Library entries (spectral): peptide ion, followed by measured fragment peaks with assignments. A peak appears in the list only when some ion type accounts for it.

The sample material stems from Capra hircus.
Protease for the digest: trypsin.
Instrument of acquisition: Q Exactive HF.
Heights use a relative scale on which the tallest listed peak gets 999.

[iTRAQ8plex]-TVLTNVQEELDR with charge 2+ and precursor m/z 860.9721
112.087  101 [immonium R-NH3]
158.093  108 [y1-NH3]
175.119  999 [y1]
216.099  81 [internal TN]
273.119  123 [y2-NH3]
403.230  180 [y3]
406.257  358 [b1]
477.330  102 [a2]
487.314  131 [b2-H2O]
505.325  313 [b2]
532.273  206 [y4]
618.410  165 [b3]
661.319  97 [y5]
833.503  178 [b5]
851.966  76 [parent-H2O^2]
888.442  120 [y7]
985.459  73 [y8-NH3]
1002.487  189 [y8]
1103.533  382 [y9]
1216.619  463 [y10]
1315.687  389 [y11]
Conf.: 0.99

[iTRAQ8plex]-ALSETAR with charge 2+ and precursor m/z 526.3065
102.055  133 [immonium E]
112.087  142 [immonium R-NH3]
158.093  323 [y1-NH3]
175.119  999 [y1]
229.129  222 [y2-NH3]
246.156  108 [y2]
305.210  114 [intact tag]
330.175  189 [y3-NH3]
347.203  428 [y3]
376.248  636 [b1]
489.331  256 [b2]
558.356  147 [b3-H2O]
563.280  318 [y5]
576.364  125 [b3]
676.363  337 [y6]
705.401  182 [b4]
Conf.: 0.99

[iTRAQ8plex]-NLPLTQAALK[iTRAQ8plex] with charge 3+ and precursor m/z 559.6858
101.071  190 [immonium Q]
183.150  166 [internal LP-CO]
211.145  193 [internal LP]
230.114  121 [internal TQ]
305.210  192 [intact tag]
419.249  703 [b1]
451.314  558 [y1]
504.341  260 [a2]
532.335  999 [b2]
564.397  170 [y2]
635.435  193 [y3]
706.473  88 [y4]
742.471  266 [b4]
Conf.: 0.99